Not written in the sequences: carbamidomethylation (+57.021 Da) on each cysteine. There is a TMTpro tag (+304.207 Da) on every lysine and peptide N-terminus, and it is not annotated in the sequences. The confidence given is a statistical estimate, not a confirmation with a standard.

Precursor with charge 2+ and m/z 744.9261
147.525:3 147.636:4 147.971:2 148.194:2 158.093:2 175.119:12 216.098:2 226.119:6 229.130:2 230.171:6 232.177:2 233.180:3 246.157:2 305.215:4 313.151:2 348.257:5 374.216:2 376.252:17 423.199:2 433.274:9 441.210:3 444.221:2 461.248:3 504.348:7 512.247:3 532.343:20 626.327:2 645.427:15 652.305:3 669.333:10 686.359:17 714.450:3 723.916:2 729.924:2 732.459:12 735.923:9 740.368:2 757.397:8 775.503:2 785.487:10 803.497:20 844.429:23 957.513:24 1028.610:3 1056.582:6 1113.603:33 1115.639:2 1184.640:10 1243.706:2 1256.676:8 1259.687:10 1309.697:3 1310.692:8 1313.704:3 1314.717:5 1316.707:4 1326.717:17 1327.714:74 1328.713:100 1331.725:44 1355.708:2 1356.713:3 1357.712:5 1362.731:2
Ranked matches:
  AGVISAPQSQAR, very strong
Modified residues: only the fixed ones
Intensity explained: 48%
Bond coverage: 10 of 11
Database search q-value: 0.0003
Species: Mus musculus
Observed mass: 1487.838 Da
Order not shown by the fragments: P7-Q8
Labelled peaks: 158.093 y1-NH3, 175.119 y1, 216.098 QS internal, 226.119 PQ internal, 229.130 y2-NH3, 246.157 y2, 305.215 cleaved tag, 313.151 PQS internal, 348.257 a1, 374.216 y3, 376.252 b1, 433.274 b2, 441.210 PQSQ internal, 444.221 y4-NH3, 461.248 y4, 504.348 a3, 512.247 PQSQA internal, 532.343 b3, 645.427 b4, 669.333 y6-NH3, 686.359 y6, 714.450 b5-H2O, 732.459 b5, 735.923 precursor-H2O^2+, 740.368 y7-NH3, 757.397 y7, 775.503 a6, 785.487 b6-H2O, 803.497 b6, 844.429 y8, 957.513 y9, 1028.610 b8, 1056.582 y10, 1113.603 y11, 1115.639 b9, 1243.706 b10

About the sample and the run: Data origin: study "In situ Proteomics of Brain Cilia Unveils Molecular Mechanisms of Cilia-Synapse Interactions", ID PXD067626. The sample was obtained from Mus musculus. Experimental condition: extract: streptavidin-enriched biotinylated proteins; fraction: fraction 7. The protease used was trypsin. Fragmented using HCD.